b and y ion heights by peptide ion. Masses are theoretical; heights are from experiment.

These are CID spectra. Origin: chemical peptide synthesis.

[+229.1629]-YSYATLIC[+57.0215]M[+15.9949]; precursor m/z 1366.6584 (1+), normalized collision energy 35
BEGIN PEAKS
* 393.234; 1 [b1]
* 480.266; 4 [b2]
* 643.329; 9 [b3]
* 714.366; 18 [b4]
* 815.414; 31 [b5]
* 928.498; 62 [b6]
* 974.432; 1 [y8]
* 1041.582; 100 [b7]
* 1201.612; 33 [b8]
END PEAKS

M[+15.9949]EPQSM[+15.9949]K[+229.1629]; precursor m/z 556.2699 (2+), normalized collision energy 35
BEGIN PEAKS
* 277.085; 4 [b2]
* 376.276; 5 [y1]
* 418.231; 100 [y5^2]
* 502.197; 3 [b4]
* 523.311; 4 [y2]
* 589.229; 2 [b5]
* 610.343; 7 [y3]
* 736.264; 2 [b6]
* 738.402; 1 [y4]
* 835.455; 17 [y5]
END PEAKS

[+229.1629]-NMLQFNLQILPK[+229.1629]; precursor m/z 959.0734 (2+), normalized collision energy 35
BEGIN PEAKS
* 344.213; 5 [b1]
* 376.276; 18 [y1]
* 473.328; 100 [y2]
* 475.254; 11 [b2]
* 586.413; 25 [y3]
* 588.338; 15 [b3]
* 699.497; 12 [y4]
* 716.396; 26 [b4]
* 827.555; 13 [y5]
* 863.465; 14 [b5]
* 940.639; 14 [y6]
* 977.508; 15 [b6]
* 1054.682; 11 [y7]
* 1090.592; 20 [b7]
* 1201.751; 17 [y8]
* 1218.650; 26 [b8]
* 1329.809; 10 [y9]
* 1331.734; 48 [b9]
* 1442.893; 7 [y10]
* 1444.818; 82 [b10]
* 1541.871; 2 [b11]
* 1573.934; 4 [y11]
END PEAKS

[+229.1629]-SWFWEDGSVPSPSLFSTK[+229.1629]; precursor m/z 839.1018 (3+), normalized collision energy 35
BEGIN PEAKS
* 376.276; 7 [y1]
* 477.323; 3 [y2]
* 503.282; 1 [b2]
* 504.800; 14 [y7^2]
* 564.355; 10 [y3]
* 596.842; 100 [y9^2]
* 646.377; 6 [y10^2]
* 650.350; 9 [b3]
* 711.424; 11 [y4]
* 718.403; 1 [y12^2]
* 775.917; 4 [y13^2]
* 824.508; 3 [y5]
* 933.478; 1 [y15^2]
* 965.472; 5 [b5]
* 1008.593; 6 [y7]
* 1080.499; 2 [b6]
* 1095.625; 1 [y8]
* 1137.520; 2 [b7]
* 1192.677; 67 [y9]
* 1224.552; 4 [b8]
* 1323.621; 37 [b9]
* 1507.706; 2 [b11]
END PEAKS

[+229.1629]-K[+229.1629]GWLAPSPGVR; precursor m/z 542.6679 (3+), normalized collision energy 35
BEGIN PEAKS
* 175.119; 7 [y1]
* 294.218; 6 [b1^2]
* 306.677; 2 [y6^2]
* 322.728; 10 [b2^2]
* 415.768; 62 [b3^2]
* 428.262; 10 [y4]
* 472.310; 83 [b4^2]
* 507.829; 100 [b5^2]
* 515.294; 4 [y5]
* 556.355; 3 [b6^2]
* 587.428; 2 [b1]
* 599.871; 35 [b7^2]
* 612.346; 55 [y6]
* 644.450; 1 [b2]
* 648.397; 1 [b8^2]
* 676.908; 37 [b9^2]
* 683.383; 30 [y7]
* 726.442; 26 [b10^2]
* 796.468; 16 [y8]
* 830.529; 2 [b3]
* 943.613; 4 [b4]
* 982.547; 2 [y9]
* 1014.650; 9 [b5]
* 1039.568; 5 [y10]
* 1198.735; 1 [b7]
END PEAKS